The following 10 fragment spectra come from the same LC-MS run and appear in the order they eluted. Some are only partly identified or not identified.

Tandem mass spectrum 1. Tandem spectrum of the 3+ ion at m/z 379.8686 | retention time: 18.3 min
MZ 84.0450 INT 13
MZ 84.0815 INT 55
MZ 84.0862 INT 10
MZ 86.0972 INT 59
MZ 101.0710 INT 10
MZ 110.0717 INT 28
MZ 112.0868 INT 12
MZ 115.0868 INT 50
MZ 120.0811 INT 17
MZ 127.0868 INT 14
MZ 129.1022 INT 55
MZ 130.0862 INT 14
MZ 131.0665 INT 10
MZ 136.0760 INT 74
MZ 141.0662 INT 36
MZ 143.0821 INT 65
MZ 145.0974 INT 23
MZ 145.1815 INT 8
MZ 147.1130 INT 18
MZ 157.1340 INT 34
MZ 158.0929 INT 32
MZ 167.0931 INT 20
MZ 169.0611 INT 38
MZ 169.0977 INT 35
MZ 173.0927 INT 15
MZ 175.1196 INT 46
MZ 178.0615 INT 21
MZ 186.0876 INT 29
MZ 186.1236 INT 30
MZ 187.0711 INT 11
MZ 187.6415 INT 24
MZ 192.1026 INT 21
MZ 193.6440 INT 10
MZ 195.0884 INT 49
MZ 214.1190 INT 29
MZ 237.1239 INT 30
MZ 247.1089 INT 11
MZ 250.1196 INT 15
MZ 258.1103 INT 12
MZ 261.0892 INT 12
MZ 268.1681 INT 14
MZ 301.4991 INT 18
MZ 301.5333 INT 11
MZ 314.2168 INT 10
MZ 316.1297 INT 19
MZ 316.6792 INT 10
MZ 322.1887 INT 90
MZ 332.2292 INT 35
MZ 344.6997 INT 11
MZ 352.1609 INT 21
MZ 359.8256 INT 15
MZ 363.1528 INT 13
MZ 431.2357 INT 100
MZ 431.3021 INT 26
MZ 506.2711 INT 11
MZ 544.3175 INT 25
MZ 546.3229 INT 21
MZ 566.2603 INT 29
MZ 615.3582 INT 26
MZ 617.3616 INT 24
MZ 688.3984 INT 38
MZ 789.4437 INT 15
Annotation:
147.11 y1 +K
332.23 y2 +K[+57.0215]
431.30 y3 +V
546.32 y4 +D
617.36 y5 +A
688.40 y6 +A
344.70 y6^2
789.44 y7 +T
186.09 b2 +AN
129.10 y1-H2O
130.09 y1-NH3
314.22 y2-H2O
169.06 b2-NH3
158.09 a2
258.11 internal-AAD
84.08 Imm-K-NH3
136.08 Imm-Y
Rank 1: ANYTAADVK[+57.0215]K
Probability correct: 75%

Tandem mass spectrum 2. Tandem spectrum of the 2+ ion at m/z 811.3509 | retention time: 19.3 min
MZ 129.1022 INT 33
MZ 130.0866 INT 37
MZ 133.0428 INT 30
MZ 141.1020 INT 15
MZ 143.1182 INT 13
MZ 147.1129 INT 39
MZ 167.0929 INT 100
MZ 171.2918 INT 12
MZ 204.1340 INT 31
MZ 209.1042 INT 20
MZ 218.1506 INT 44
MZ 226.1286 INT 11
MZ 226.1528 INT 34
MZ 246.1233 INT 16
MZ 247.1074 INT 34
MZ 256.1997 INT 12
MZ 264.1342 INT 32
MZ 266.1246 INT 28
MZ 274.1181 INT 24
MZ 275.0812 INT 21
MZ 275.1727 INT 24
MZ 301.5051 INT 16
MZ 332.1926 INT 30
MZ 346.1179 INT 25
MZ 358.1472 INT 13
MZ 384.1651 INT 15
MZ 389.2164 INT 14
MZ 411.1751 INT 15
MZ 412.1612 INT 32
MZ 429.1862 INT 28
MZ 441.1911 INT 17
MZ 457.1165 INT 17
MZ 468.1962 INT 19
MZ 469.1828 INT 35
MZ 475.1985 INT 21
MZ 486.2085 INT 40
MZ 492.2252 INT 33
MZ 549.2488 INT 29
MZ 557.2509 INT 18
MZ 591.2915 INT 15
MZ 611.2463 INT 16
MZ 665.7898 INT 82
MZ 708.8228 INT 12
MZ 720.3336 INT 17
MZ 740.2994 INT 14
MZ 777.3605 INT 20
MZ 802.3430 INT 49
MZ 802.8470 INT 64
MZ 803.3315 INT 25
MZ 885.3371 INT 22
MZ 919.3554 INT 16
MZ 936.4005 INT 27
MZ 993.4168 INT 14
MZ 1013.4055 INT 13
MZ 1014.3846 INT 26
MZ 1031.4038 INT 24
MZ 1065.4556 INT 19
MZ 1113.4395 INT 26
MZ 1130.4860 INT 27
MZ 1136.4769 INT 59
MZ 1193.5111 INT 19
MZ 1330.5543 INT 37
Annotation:
147.11 y1 +K
218.15 y2 +A
332.19 y3 +N
492.23 y4 +C[+57.0215]
591.29 y5 +V
720.33 y6 +E
936.40 y8 +TD
1065.46 y9 +E
1136.48 y10 +A
1330.55 y11 +H[+57.0215]
665.79 y11^2
486.21 b3 +QYH[+57.0215]
557.25 b4 +A
1031.40 b8
1130.49 b9 +V
129.10 y1-H2O
130.09 y1-NH3
475.20 y4-NH3
274.12 b2-H2O
468.20 b3-H2O
469.18 b3-NH3
885.34 b7-NH3
1013.41 b8-H2O
1014.38 b8-NH3
1113.44 b9-NH3
264.13 a2
802.34 p-H2O^2
802.85 p-NH3^2
266.12 internal-H[+57.0215]A
275.08 internal-C[+57.0215]N
346.12 internal-C[+57.0215]NA
429.19 internal-YH[+57.0215]A
133.04 Imm-C(cam)
Rank 1: QYH[+57.0215]AETDEVC[+57.0215]NAK
Probability correct: 75%

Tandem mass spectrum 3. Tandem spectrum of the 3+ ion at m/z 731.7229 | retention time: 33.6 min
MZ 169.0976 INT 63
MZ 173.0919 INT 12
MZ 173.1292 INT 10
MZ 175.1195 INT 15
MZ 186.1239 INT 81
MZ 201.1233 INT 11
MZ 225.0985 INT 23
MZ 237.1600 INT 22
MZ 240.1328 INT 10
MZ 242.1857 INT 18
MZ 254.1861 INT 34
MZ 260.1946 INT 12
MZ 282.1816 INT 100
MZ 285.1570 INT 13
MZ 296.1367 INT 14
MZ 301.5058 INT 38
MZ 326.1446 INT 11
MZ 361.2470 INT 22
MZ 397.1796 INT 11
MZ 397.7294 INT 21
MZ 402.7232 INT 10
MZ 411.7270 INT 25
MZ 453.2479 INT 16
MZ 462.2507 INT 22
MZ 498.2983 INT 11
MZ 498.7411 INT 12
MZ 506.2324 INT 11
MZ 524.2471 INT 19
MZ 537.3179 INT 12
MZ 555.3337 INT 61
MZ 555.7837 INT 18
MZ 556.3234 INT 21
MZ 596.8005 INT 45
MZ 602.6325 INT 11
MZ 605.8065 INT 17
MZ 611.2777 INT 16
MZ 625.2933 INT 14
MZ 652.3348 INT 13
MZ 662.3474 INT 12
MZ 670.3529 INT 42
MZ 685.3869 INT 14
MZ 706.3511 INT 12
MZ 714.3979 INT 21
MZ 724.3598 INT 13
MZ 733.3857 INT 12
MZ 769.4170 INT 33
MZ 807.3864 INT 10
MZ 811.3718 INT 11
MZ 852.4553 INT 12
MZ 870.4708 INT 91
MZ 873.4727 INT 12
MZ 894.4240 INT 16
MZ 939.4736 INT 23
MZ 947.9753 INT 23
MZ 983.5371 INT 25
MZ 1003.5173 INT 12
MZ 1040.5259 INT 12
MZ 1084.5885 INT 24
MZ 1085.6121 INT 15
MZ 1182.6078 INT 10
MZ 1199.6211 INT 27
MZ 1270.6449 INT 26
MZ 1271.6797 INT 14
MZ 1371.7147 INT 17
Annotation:
260.19 y2 +IK
361.25 y3 +T
498.30 y4 +H
555.33 y5 +G
670.35 y6 +D
769.42 y7 +V
870.47 y8 +T
983.54 y9 +I
1084.59 y10 +T
1199.62 y11 +D
1270.64 y12 +A
1371.71 y13 +T
947.98 y18^2
1040.53 y19^2 +K[+57.0215]
685.39 b6
411.73 b7^2 +H
462.25 b8^2 +T
605.81 b11^2 +ADT
662.35 b12^2 +I
242.19 y2-H2O
537.32 y5-H2O
652.33 y6-H2O
852.46 y8-H2O
1182.61 y11-NH3
939.47 y18-NH3^2
282.18 b2-NH3
402.72 b7-H2O^2
453.25 b8-H2O^2
596.80 b11-H2O^2
173.09 internal-TA
173.13 internal-TV-CO
201.12 internal-TV
225.10 internal-SH
296.14 internal-GHT
326.14 internal-SHT
397.18 internal-SHTA
Rank 1: LK[+57.0215]AEVSHTADTITVDGHTIK
Probability correct: 35%
Alternative assignments: [+57.0215]-LKAEVSHTADTITVDGHTIK (35%)

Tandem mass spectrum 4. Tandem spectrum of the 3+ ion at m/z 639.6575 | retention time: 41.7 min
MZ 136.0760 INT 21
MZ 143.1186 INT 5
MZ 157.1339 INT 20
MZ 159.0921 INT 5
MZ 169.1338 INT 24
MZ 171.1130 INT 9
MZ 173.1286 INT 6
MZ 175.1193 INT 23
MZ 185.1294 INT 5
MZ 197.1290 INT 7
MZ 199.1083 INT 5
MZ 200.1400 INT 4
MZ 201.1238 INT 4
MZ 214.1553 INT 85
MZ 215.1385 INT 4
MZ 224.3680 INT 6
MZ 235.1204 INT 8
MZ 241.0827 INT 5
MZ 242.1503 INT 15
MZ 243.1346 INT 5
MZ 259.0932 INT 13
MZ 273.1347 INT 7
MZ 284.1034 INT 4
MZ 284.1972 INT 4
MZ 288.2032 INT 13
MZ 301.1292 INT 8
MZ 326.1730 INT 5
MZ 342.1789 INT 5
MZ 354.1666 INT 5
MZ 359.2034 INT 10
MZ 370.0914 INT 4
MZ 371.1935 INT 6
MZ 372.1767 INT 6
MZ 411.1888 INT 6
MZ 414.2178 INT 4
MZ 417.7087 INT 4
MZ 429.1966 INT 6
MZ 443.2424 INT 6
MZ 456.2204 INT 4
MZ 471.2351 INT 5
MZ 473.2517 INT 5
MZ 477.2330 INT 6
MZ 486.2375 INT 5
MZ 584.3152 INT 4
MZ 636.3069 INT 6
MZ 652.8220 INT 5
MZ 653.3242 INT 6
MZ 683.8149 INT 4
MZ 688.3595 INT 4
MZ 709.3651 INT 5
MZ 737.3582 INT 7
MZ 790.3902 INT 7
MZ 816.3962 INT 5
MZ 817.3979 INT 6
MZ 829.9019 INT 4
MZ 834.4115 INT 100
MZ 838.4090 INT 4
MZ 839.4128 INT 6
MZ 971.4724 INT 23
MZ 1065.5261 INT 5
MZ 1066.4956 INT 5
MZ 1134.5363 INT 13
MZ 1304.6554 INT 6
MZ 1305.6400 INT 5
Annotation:
175.12 y1 +R
359.20 y3 +PS
473.25 y4 +N
636.31 y5 +Y
737.36 y6 +T
834.41 y7 +P
417.71 y7^2
971.47 y8 +H
486.24 y8^2
1134.54 y9 +Y
652.82 y11^2 +GL
709.37 y12^2 +I
838.41 y14^2 +EE
242.15 b2 +[+57.0215]-AI
371.19 b3 +E
342.18 y3-NH3
456.22 y4-NH3
816.40 y7-H2O
477.23 y8-H2O^2
829.90 y14-NH3^2
1065.53 b9-H2O
214.16 a2
143.12 internal-IG-CO
171.11 internal-IG
199.11 internal-PT
215.14 internal-IE-CO
235.12 internal-HP
241.08 internal-EE-H2O
243.13 internal-IE
259.09 internal-EE
273.13 internal-YH-CO
284.20 internal-IGL
301.13 internal-YH
354.17 internal-IEE-H2O
372.18 internal-IEE
429.20 internal-EEIG
471.24 internal-GLYH
136.08 Imm-Y
653.32 y11^2+i
Rank 1: [+57.0215]-AIEEIGLYHPTYNPSR
Probability correct: 65%

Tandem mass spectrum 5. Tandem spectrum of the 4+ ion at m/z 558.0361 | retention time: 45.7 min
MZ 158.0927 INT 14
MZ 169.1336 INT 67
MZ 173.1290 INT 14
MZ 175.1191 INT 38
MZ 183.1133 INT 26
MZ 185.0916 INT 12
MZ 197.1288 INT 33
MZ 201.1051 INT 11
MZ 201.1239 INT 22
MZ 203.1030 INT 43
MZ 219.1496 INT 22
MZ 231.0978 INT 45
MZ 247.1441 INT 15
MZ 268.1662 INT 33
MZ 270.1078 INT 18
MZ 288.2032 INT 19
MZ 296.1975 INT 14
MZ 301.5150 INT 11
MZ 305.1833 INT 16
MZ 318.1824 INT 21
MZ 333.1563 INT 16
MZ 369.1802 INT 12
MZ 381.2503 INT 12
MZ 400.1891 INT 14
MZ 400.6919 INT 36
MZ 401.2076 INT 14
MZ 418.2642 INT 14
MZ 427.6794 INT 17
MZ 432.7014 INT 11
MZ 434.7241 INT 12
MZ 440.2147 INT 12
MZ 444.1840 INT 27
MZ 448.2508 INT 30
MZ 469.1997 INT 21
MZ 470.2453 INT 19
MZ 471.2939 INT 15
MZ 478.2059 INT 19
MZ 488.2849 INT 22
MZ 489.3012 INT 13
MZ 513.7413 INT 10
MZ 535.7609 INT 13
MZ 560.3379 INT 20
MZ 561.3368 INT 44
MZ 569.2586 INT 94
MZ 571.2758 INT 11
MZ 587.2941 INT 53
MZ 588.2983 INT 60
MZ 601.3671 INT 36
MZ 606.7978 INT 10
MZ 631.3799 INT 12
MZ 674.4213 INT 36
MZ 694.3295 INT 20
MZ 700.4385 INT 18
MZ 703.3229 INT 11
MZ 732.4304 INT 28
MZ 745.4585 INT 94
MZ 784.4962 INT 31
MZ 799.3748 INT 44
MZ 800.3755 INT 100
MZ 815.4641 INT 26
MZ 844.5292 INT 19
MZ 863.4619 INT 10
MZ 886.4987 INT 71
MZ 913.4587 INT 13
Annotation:
305.18 y3 +GTK
418.26 y4 +L
489.30 y5 +A
560.34 y6 +A
631.38 y7 +A
732.43 y8 +T
863.46 y9 +M
444.18 b4
694.33 b6 +LH
427.68 b7^2 +C[+57.0215]
478.21 b8^2 +T
799.37 b14^2
201.12 y4-NH3^2
471.29 y5-H2O
469.20 b8-H2O^2
569.26 b10-H2O^2
561.34 y6+i
Rank 1: RGDDLHC[+57.0215]TVTIPMTAAALGTK with an M+1 precursor
Probability correct: 99%
Modifications: carbamidomethylation on C7
Chemical formula: C93H158N28O31S2
Matched intensity: 25%
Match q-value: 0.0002

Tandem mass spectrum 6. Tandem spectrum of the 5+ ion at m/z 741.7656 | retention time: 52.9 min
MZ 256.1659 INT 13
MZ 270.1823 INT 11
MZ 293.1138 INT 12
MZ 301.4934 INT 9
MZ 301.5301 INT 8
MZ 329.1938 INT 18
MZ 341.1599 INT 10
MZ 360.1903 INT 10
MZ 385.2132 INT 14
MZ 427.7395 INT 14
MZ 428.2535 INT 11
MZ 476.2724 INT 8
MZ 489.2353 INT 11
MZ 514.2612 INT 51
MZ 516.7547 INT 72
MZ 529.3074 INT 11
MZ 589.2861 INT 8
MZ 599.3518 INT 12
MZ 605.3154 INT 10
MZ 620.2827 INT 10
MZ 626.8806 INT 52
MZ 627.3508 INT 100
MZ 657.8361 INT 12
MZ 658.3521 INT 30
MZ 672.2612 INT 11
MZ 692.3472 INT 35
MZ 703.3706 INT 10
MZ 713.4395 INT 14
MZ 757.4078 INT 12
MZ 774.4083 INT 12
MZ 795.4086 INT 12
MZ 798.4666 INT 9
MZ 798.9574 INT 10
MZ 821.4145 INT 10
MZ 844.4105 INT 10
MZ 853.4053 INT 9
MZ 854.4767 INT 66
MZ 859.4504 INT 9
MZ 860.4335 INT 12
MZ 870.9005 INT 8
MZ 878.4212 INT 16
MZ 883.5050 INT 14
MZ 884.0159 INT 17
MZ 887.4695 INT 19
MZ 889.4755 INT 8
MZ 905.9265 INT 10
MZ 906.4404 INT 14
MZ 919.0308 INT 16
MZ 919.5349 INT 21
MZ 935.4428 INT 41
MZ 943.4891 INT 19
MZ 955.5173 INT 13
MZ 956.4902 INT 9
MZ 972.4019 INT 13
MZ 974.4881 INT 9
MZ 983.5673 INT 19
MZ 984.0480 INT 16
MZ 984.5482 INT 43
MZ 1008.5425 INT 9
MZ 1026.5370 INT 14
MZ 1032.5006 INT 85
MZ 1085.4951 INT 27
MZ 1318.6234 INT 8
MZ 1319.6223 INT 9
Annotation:
476.27 y4
605.32 y5 +E
692.35 y6 +S
878.42 y7 +W
935.44 y8 +G
1032.50 y9 +P
516.75 y9^2
385.21 b3 +RVE
514.26 b4 +E
627.35 b5 +L
887.47 b7 +PY
974.49 b8 +S
1318.62 b11 +QTD
905.93 b15^2
853.41 b21^3
956.49 b8-H2O
599.35 a5
293.11 internal-YE
341.16 internal-PGW
360.19 internal-PVY
489.24 internal-PVYE
672.26 internal-PGWSED
1319.62 b11+i
Rank 1: RVEELPYSQTDFHHAKPVYEMLPGWSEDITK with an M+2 precursor
Probability correct: 90%
Modifications: none
Chemical formula: C168H248N42O51S
Matched intensity: 46%
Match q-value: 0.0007

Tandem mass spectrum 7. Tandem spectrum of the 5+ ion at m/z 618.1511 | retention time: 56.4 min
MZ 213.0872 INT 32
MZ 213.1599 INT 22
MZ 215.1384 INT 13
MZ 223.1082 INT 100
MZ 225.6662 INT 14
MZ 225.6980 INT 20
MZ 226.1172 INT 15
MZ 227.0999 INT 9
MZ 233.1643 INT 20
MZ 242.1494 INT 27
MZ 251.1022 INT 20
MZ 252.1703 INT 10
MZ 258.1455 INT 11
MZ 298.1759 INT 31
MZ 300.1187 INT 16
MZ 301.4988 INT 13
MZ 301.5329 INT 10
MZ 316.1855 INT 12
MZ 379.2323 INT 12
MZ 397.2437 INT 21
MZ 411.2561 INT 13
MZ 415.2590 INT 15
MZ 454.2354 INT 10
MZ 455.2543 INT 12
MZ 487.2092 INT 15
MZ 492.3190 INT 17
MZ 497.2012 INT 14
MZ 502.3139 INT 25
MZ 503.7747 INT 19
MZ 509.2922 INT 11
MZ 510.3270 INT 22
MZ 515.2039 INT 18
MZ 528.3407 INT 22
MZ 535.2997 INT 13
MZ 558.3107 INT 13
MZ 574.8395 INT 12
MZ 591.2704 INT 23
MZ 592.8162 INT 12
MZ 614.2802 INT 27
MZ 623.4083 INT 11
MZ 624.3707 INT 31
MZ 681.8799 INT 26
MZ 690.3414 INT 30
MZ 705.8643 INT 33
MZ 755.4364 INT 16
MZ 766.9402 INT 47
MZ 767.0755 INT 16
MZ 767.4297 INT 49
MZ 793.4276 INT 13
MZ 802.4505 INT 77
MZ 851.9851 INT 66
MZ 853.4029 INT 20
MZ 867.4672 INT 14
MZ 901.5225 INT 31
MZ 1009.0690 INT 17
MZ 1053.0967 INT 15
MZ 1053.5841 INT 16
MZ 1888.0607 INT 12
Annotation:
574.84 y9^2
624.37 y10^2 +V
681.88 y11^2 +D
766.94 y13^2 +GI
802.45 y14^2 +A
535.30 y14^3
851.99 y15^2 +V
901.52 y16^2 +V
1009.07 y19^2 +GSA
213.16 b2 +VL
415.26 b4 +TT
528.34 b5 +L
509.29 y8-H2O^2
397.24 b4-H2O
510.33 b5-H2O
623.41 b6-H2O
242.15 internal-AGI
258.15 internal-SAV
298.18 internal-LTT-H2O
300.12 internal-PDS
316.19 internal-LTT
Rank 1: VLTTLLQPDSGSAVVAGIDVLKHPNEVRR with an M+2 precursor
Probability correct: 90%
Modifications: none
Chemical formula: C135H230N40O42
Matched intensity: 42%
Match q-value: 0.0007

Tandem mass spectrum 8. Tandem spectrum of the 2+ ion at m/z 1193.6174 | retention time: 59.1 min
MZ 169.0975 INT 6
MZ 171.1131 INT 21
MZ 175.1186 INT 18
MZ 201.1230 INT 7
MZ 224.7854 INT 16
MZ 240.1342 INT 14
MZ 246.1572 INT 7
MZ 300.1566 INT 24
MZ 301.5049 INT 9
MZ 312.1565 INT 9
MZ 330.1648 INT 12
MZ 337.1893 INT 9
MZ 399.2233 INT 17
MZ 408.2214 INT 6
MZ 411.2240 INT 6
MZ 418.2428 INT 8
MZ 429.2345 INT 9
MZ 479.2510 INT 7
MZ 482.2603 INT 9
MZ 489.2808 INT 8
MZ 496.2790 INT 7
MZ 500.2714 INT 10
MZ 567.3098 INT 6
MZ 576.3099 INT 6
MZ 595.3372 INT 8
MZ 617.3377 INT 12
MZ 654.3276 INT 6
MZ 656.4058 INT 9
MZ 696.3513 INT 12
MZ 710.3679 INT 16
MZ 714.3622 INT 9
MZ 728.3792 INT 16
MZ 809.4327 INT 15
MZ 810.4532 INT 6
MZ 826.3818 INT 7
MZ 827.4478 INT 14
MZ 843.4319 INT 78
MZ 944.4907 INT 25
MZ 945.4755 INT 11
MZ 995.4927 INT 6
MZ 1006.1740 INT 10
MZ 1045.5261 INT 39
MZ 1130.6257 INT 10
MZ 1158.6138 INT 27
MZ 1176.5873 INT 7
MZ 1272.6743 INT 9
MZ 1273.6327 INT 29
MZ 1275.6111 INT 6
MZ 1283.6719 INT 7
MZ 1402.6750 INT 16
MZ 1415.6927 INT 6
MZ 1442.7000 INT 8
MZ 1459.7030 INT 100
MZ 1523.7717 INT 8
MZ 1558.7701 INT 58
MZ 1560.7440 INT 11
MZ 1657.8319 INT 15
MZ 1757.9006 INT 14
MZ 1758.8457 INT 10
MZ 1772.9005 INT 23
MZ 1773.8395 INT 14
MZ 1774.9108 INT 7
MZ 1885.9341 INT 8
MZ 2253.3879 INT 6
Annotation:
175.12 y1 +R
246.16 y2 +A
418.24 y4 +TA
489.28 y5 +A
617.34 y6 +Q
843.43 y8 +PE
944.49 y9 +T
1045.53 y10 +T
1158.61 y11 +I
1273.63 y12 +D
1402.68 y13 +E
1459.70 y14 +G
1558.77 y15 +V
1657.83 y16 +V
1772.90 y17 +D
1885.93 y18 +L
171.11 b2 +GL
300.16 b3 +E
399.22 b4 +V
500.27 b5 +T
728.38 b7 +LD
827.45 b8 +V
1442.70 y14-NH3
482.26 b5-H2O
595.34 b6-H2O
710.37 b7-H2O
809.43 b8-H2O
201.12 internal-VT
312.16 internal-EVT-H2O
330.16 internal-EVT
429.23 internal-VTLD
Rank 1: GLEVTLDVVGEDITTPEQATAAR with an M+1 precursor
Probability correct: 99%
Modifications: none
Chemical formula: C101H169N27O39
Matched intensity: 70%
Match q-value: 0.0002

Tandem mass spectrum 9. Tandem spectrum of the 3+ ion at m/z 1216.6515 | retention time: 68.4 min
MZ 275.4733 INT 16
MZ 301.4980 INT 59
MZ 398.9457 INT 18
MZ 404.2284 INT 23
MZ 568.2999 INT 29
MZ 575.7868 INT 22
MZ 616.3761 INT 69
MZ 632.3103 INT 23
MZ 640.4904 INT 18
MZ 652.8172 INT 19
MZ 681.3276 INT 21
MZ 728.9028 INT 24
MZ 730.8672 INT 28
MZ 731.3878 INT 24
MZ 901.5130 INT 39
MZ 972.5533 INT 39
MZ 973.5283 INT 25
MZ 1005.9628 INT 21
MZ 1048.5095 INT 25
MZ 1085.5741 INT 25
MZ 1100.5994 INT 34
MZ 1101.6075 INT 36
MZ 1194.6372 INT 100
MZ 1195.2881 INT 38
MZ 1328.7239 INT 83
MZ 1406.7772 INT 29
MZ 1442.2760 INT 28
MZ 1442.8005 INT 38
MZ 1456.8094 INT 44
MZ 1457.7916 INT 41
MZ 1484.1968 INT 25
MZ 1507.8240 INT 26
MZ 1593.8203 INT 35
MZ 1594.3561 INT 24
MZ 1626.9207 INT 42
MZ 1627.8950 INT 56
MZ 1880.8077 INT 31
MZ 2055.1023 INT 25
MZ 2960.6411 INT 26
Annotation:
404.23 y4
616.38 y6 +VL
901.51 y9 +GLD
972.55 y10 +A
1100.60 y11 +Q
1328.72 y13 +LD
1456.81 y14 +K
728.90 y14^2
1626.92 y16 +GL
2055.10 y20
632.31 b6
1048.51 b10
1457.79 b29^2
1085.57 b11-CH4SO
681.33 b14-NH3^2
730.87 b15-NH3^2
1101.61 y11+i
Rank 1: KAM[+15.9949]LGDMATLTGATVIAEEVGLKLDQAGLDVLGTAR with an M+3 precursor
Probability correct: 85%
Alternative assignments: KAMLGDM[+15.9949]ATLTGATVIAEEVGLKLDQAGLDVLGTAR with an M+3 precursor (5%)
Modifications: oxidation on M3
Chemical formula: C156H270N42O53S2
Matched intensity: 47%
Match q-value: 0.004

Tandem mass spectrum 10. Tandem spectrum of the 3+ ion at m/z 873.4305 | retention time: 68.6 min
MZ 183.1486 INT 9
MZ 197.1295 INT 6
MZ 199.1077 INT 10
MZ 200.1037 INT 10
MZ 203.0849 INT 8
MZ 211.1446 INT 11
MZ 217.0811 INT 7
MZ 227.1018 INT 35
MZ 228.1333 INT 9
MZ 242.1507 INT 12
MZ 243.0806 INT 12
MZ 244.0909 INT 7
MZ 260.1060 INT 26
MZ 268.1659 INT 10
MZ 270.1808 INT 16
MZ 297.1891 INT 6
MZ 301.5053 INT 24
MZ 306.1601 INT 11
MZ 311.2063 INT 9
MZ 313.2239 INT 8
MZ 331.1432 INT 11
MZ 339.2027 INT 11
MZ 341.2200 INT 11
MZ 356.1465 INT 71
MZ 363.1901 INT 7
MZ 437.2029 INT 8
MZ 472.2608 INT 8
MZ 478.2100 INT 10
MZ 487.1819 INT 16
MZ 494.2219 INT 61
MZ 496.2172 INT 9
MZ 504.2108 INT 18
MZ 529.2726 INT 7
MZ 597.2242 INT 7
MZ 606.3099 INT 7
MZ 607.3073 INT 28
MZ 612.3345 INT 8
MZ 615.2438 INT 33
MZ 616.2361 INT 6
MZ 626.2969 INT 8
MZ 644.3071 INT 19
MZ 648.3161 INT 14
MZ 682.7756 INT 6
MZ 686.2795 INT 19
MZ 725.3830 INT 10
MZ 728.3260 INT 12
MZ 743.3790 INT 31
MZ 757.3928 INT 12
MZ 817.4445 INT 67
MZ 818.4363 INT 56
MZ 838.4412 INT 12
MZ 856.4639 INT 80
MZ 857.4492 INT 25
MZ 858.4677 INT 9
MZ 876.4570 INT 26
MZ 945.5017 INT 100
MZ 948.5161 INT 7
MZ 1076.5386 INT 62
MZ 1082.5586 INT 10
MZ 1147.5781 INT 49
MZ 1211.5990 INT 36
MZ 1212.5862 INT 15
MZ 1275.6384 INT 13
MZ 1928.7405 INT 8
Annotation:
306.16 y2 +MR
437.20 y3 +M
494.22 y4 +G
607.31 y5 +I
817.44 y7 +PL
945.50 y9 +AG
1076.54 y10 +M
1147.58 y11 +A
1275.64 y12 +Q
270.18 b3 +VGL
341.22 b4 +A
472.26 b5 +M
644.31 b7 +GD
743.38 b8 +V
856.46 b9 +L
1082.56 b11 +PE
1211.60 b12 +E
857.45 y8-NH3
626.30 b7-H2O
838.44 b9-H2O
313.22 a4
183.15 internal-LP-CO
199.11 internal-PE-CO
200.10 internal-QA
203.08 internal-AM
211.14 internal-LP
227.10 internal-PE
242.15 internal-GLA
260.11 internal-MQ
268.17 internal-GPL
331.14 internal-MQA
339.20 internal-AGPL
356.15 internal-PEE
615.24 internal-PEEMQ
686.28 internal-PEEMQA
Rank 1: VGLAMGDVLPEEMQAMAGPLIGMMR with an M+1 precursor
Probability correct: 99%
Modifications: none
Chemical formula: C111H189N29O33S5
Matched intensity: 73%
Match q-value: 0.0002

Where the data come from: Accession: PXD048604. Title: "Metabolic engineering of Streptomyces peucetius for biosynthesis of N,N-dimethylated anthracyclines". In terms of species, the sample is from Streptomyces peucetius subsp. caesius. The peptides come from proteins digested with trypsin. Instrument: Q Exactive HF, HCD.